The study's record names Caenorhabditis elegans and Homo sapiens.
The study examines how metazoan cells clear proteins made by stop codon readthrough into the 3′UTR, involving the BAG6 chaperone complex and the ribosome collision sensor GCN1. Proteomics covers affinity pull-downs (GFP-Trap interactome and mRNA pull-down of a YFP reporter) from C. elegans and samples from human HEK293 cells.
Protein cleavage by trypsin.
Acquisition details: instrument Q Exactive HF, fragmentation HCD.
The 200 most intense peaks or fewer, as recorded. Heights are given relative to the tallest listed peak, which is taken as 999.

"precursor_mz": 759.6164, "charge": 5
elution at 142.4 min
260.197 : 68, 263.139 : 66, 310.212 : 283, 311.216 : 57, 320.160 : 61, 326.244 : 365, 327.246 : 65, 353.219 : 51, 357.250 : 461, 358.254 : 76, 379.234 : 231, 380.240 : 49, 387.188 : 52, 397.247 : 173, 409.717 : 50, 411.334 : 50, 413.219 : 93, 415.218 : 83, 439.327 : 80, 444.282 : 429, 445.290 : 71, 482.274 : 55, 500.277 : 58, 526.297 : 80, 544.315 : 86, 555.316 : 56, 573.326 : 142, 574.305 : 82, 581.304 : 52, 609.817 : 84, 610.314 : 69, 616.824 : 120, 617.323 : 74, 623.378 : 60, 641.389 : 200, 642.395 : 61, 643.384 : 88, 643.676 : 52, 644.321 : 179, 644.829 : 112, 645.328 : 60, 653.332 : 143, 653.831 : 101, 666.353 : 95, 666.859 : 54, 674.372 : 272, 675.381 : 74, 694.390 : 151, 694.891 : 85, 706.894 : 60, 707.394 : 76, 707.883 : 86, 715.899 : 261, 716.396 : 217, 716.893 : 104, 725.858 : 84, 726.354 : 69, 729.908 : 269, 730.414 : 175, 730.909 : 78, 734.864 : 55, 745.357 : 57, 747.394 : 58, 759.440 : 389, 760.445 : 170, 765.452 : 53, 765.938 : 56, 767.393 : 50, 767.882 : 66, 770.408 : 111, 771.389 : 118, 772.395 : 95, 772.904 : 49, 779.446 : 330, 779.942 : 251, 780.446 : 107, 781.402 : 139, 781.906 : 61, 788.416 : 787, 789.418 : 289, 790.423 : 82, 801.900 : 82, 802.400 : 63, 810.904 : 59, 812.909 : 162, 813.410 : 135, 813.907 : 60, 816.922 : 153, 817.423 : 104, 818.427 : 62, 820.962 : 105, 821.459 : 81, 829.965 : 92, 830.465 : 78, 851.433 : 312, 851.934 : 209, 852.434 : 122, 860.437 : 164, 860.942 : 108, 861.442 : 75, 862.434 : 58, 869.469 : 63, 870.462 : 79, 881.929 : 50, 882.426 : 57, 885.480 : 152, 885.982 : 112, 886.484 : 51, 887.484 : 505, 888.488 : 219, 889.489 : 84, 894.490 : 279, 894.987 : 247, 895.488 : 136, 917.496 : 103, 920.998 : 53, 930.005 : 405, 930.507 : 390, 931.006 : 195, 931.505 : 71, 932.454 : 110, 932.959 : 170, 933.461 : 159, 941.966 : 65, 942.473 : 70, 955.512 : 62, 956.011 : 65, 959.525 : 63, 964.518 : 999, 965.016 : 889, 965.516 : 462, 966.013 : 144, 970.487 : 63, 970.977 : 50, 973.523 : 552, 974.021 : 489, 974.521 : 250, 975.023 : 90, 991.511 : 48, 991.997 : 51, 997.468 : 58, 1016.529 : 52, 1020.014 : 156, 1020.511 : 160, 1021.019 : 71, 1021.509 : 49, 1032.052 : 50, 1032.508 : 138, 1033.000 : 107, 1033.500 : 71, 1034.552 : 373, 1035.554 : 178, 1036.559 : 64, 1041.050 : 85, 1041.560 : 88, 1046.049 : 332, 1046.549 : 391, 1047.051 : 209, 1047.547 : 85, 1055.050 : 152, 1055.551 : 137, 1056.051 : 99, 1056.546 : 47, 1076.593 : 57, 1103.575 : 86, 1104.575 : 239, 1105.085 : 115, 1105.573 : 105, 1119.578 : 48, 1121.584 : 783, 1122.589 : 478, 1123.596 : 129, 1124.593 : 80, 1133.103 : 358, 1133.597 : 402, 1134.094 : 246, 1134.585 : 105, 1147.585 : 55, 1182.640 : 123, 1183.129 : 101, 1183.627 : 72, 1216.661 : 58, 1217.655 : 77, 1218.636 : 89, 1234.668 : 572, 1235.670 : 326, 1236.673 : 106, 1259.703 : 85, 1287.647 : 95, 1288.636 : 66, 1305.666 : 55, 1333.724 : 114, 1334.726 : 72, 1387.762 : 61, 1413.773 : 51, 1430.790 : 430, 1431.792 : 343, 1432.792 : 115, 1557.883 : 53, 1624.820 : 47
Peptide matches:
  LLVISDPRIDHQAVTEASYVGVPVISFVNTESPLK 0.99
Modified residues: none
Elemental formula: C172H277N43O53
From protein: Small ribosomal subunit protein uS2 (rps-0, P46769)
Residues: 121-155
Measured neutral mass: 3793.046 Da
Order not fixed by the main ion series: L1-V3, S5-D6, P7-H11
Assigned peaks: 260.20 = y2 | 263.14 = YV internal | 310.21 = PVI internal | 311.22 = PVI internal M+1 | 320.16 = YVG internal | 326.24 = b3 | 327.25 = b3 M+1 | 353.22 = VGVP internal | 357.25 = y3 | 358.25 = y3 M+1 | 397.25 = PVIS internal | 411.33 = a4 | 415.22 = VISD internal | 439.33 = b4 | 444.28 = y4 | 445.29 = y4 M+1 | 482.27 = DPRI internal | 544.32 = PVISF internal | 555.32 = y5-18 | 573.33 = y5 | 623.38 = b6-18 | 641.39 = b6 | 642.40 = b6 M+1 | 643.38 = PVISFV internal | 674.37 = y6 | 675.38 = y6 M+1 | 694.39 = b12^2 | 694.89 = b12^2 M+1 | 706.89 = y13-18^2 | 707.39 = y13-18^2 M+1 | 715.90 = y13^2 | 716.40 = y13^2 M+1 | 716.89 = y13^2 M+2 | 729.91 = b13^2 | 730.41 = b13^2 M+1 | 730.91 = b13^2 M+2 | 747.39 = PRIDHQ internal | 770.41 = y7-18 | 771.39 = y7-17 | 772.40 = y7-17 M+1 | 779.45 = b14^2 | 779.94 = b14^2 M+1 | 780.45 = b14^2 M+2 | 788.42 = y7 | 789.42 = y7 M+1 | 790.42 = y7 M+2 | 820.96 = b15-18^2 | 821.46 = b15-18^2 M+1 | 829.97 = b15^2 | 830.47 = b15^2 M+1 | 869.47 = y8-18 | 870.46 = y8-17 | 885.48 = b16-18^2 | 885.98 = b16-18^2 M+1 | 886.48 = b16-18^2 M+2 | 887.48 = y8 | 888.49 = y8 M+1 | 889.49 = y8 M+2 | 894.49 = b16^2 | 894.99 = b16^2 M+1 | 895.49 = b16^2 M+2 | 921.00 = b17-18^2 | 930.01 = b17^2 | 930.51 = b17^2 M+1 | 931.01 = b17^2 M+2 | 931.51 = b17^2 M+3 | 959.53 = y18-18^2 | 964.52 = b18-18^2 | 965.02 = b18-18^2 M+1 | 965.52 = b18-18^2 M+2 | 966.01 = b18-18^2 M+3 | 973.52 = b18^2 | 974.02 = b18^2 M+1 | 974.52 = b18^2 M+2 | 975.02 = b18^2 M+3 | 1034.55 = y9 | 1035.55 = y9 M+1 | 1036.56 = y9 M+2 | 1046.05 = b19-18^2 | 1046.55 = b19-18^2 M+1 | 1047.05 = b19-18^2 M+2 | 1047.55 = b19-18^2 M+3 | 1055.05 = b19^2 | 1055.55 = b19^2 M+1 | 1056.05 = b19^2 M+2 | 1056.55 = b19^2 M+3 | 1103.58 = y10-18 | 1104.58 = b20^2 | 1105.09 = b20^2 M+1 | 1121.58 = y10 | 1122.59 = y10 M+1 | 1123.60 = y10 M+2 | 1124.59 = y10 M+3 | 1133.10 = b21^2 | 1133.60 = b21^2 M+1 | 1134.09 = b21^2 M+2 | 1182.64 = b22^2 | 1216.66 = b34^3 | 1217.66 = y11-17 | 1234.67 = y11 | 1235.67 = y11 M+1 | 1236.67 = y11 M+2 | 1259.70 = b11 | 1333.72 = y12 | 1334.73 = y12 M+1 | 1387.76 = b12 | 1413.77 = y13-17 | 1430.79 = y13 | 1431.79 = y13 M+1 | 1432.79 = y13 M+2 | 1557.88 = b14